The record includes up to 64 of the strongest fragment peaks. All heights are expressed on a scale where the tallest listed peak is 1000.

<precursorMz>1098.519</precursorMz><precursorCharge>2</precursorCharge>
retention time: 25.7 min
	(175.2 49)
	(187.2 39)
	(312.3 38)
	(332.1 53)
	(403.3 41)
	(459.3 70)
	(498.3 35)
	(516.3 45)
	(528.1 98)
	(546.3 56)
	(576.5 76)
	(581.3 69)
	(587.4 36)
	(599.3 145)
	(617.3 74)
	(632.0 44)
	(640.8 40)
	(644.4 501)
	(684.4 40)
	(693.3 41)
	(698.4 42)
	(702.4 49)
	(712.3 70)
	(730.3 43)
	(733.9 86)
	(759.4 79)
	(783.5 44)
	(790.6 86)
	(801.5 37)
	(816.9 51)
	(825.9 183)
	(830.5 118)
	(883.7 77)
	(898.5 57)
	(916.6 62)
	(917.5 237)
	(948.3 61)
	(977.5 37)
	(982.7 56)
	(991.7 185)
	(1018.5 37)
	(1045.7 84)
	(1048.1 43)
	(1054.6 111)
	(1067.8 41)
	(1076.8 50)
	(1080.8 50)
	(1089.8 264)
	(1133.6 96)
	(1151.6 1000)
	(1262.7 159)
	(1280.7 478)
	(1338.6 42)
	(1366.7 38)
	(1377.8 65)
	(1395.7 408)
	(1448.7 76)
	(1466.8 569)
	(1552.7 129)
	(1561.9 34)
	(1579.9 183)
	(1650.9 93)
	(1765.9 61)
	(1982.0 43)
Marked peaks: {"y1 +R": 175.2, "y2 +H": 312.3, "y3 +F": 459.3, "y4 +K": 587.4, "y5 +G": 644.4, "y6 +D": 759.4, "y7 +A": 830.5, "y8 +S": 917.5, "y9 +H": 1054.6, "y10 +P": 1151.6, "y10²⁺": 576.5, "y11 +E": 1280.7, "y12 +D": 1395.7, "y12²⁺": 698.4, "y13 +A": 1466.8, "y13²⁺": 733.9, "y14 +L": 1579.9, "y14²⁺": 790.6, "y15 +A": 1650.9, "y15²⁺": 825.9, "y16 +D": 1765.9, "y16²⁺": 883.7, "y18 +SE": 1982.0, "y18²⁺": 991.7, "y19²⁺ +L": 1048.1, "b5": 546.3, "b6 +A": 617.3, "b7 +L": 730.3, "b8 +A": 801.5, "b9 +D": 916.6, "b10 +E": 1045.7, "b13 +PHS": 1366.7, "b15 +AD": 1552.7, "y10-H2O": 1133.6, "y11-H2O": 1262.7, "y12-H2O": 1377.8, "y13-H2O": 1448.7, "y14-H2O": 1561.9, "y18-H2O²⁺": 982.7, "b6-H2O": 599.3, "b7-H2O": 712.3, "b8-H2O": 783.5, "b9-H2O": 898.5, "a2": 187.2, "a4": 403.3, "a7": 702.4, "a13": 1338.6, "parent-H2O²⁺": 1089.8}
Possible identities: {"TLSEDALADEPHSADGKFHR": "99%"}
PTMs: none
Cleavages seen: 18 of 19
Precursor neutral mass: 2195.023 Da

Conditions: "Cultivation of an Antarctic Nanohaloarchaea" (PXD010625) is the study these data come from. The sample: run type: fraction series; organism: Candidatus Nanohaloarchaeum antarcticus with Halorubrum lacusprofundi (enrichment co-culture); material: cells (whole cell protein extract); extract: SDS-PAGE gel slice, in-gel trypsin digest; fraction: gel slice 95-175 kDa. The proteins underwent trypsin digestion. Spectra were acquired on Orbitrap Fusion Lumos. Low-resolution MS/MS; allow 0.5 m/z on fragment masses.